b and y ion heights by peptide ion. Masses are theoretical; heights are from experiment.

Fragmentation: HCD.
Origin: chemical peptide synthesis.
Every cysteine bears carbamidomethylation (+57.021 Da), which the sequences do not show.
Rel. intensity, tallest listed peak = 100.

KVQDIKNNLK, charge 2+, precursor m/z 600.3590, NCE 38
(147.11 100) y1
(228.17 50) b2
(260.20 39) y2
(374.24 33) y3
(470.76 39) b8^2
(471.26 78) b4
(488.28 83) y4
(616.38 61) y5
(712.44 33) b6
(729.46 78) y6
(844.49 78) y7
(972.55 78) y8
(1071.62 50) y9

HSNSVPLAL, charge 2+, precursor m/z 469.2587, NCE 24
(132.10 43) y1
(203.14 57) y2
(225.10 3) b2
(263.12 12) b5^2
(311.65 100) b6^2
(316.22 3) y3
(339.14 3) b3
(368.19 24) b7^2
(403.71 25) b8^2
(413.28 51) y4
(426.17 6) b4
(525.24 97) b5
(622.29 3) b6
(735.38 100) b7
(806.42 47) b8

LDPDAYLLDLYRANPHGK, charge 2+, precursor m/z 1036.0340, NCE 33
(147.11 7) y1
(204.13 16) y2
(229.12 6) b2
(326.17 2) b3
(341.19 12) y3
(438.25 28) y4
(441.20 3) b4
(512.24 18) b5
(528.29 2) y9^2
(552.29 4) y5
(623.33 5) y6
(642.35 2) y11^2
(675.30 29) b6
(698.89 6) y12^2
(760.39 2) b13^2
(779.43 10) y7
(780.42 10) y13^2
(788.38 19) b7
(815.94 26) y14^2
(873.45 3) y15^2
(901.47 4) b8
(921.98 100) y16^2
(934.47 2) b16^2
(942.49 17) y8
(962.98 3) b17^2
(979.49 8) y17^2
(1016.49 3) b9
(1055.57 36) y9
(1170.60 41) y10
(1283.69 48) y11
(1396.77 35) y12
(1448.74 3) b12
(1519.78 3) b13
(1559.83 18) y13
(1630.87 6) y14
(1633.82 15) b14
(1745.90 4) y15
(1842.95 4) y16
(1867.93 2) b16

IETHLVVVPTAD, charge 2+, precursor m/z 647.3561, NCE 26
(134.04 4) y1
(205.08 17) y2
(306.13 5) y3
(396.73 2) b7^2
(403.18 92) y4
(446.27 4) b8^2
(481.24 5) b4
(494.79 4) b9^2
(502.25 10) y5
(545.32 3) b10^2
(594.32 16) b5
(693.39 24) b6
(792.46 54) b7
(891.53 100) b8
(1089.63 7) b10

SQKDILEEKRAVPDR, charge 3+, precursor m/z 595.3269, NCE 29
(175.12 26) y1
(216.10 34) b2
(344.19 2) b3
(357.21 2) y6^2
(387.20 3) y3
(421.25 23) y7^2
(459.22 9) b4
(485.78 7) y8^2
(486.27 3) y4
(550.30 10) y9^2
(557.30 2) y5
(572.30 6) b5
(606.84 27) y10^2
(663.38 32) y11^2
(685.39 2) b6
(699.39 4) b12^2
(720.89 90) y12^2
(784.94 100) y13^2
(805.43 8) b14^2
(814.43 2) b7
(943.47 3) b8

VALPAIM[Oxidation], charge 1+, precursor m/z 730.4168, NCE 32
(166.05 12) y1
(171.11 5) b2
(279.14 37) y2
(284.20 7) b3
(350.17 5) y3
(381.25 6) b4
(447.23 100) y4
(452.29 17) b5
(560.31 8) y5
(565.37 4) b6

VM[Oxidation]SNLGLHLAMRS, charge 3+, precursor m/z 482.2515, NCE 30
(106.05 19) y1
(247.11 17) b2
(262.15 4) y2
(334.14 2) b3
(357.69 30) y6^2
(393.19 6) y3
(414.23 5) y7^2
(434.72 3) b8^2
(442.74 19) y8^2
(448.19 3) b4
(464.23 39) y4
(499.28 20) y9^2
(556.31 22) y10^2
(577.31 44) y5
(599.82 100) y11^2
(673.34 47) y12^2
(714.37 35) y6
(827.46 8) y7
(884.48 26) y8
(997.56 3) y9
(1111.60 3) y10